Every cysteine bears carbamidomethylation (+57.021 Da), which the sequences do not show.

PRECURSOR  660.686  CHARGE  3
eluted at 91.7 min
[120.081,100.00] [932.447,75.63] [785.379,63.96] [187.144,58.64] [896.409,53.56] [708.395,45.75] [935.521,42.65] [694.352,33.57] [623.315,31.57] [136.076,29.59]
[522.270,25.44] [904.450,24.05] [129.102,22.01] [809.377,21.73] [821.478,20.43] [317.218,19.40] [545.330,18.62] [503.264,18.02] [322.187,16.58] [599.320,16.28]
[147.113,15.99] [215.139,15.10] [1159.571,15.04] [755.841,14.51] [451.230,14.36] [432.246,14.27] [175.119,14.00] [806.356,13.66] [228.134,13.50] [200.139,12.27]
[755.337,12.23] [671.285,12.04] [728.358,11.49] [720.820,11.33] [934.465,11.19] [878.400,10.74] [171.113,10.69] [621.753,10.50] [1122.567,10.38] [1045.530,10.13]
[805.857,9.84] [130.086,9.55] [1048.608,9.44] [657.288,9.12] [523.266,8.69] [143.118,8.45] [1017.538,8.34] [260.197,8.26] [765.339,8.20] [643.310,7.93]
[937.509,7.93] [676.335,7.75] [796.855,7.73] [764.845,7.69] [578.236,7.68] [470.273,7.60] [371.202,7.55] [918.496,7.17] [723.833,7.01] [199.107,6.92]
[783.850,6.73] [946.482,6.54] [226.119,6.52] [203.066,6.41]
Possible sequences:
1. RVDVEEGFINIYLDGLK | 99%
Molecular formula: C90H142N22O28; Matched intensity: 56%; Bond coverage: 14 of 16; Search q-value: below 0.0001; Organism: Dicentrarchus labrax; Order not fixed by the main ion series: R1-D3
Fragment matches: 120.081 [b_2-NH3++], 129.102 [y_1-H2O], 130.086 [y_1-NH3], 136.076 [imm Y], 143.118 [GL-CO internal], 147.113 [y_1], 171.113 [GL internal], 200.139 [IN-CO internal], 228.134 [IN internal], 260.197 [y_2], 317.218 [y_3], 371.202 [b_3], 432.246 [y_4], 470.273 [b_4], 523.266 [b_9++], 545.330 [y_5], 599.320 [b_5], 708.395 [y_6], 728.358 [b_6], 785.379 [b_7], 821.478 [y_7], 904.450 [a_8], 918.496 [y_8-NH3], 932.447 [b_8], 935.521 [y_8], 1017.538 [a_9], 1045.530 [b_9], 1048.608 [y_9], 1159.571 [b_10]

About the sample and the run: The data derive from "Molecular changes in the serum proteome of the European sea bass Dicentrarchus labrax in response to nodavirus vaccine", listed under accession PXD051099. Sample organism: Dicentrarchus labrax. Sample details: material: blood serum. Proteolysis was carried out with trypsin. The instrument used was Orbitrap Exploris 480.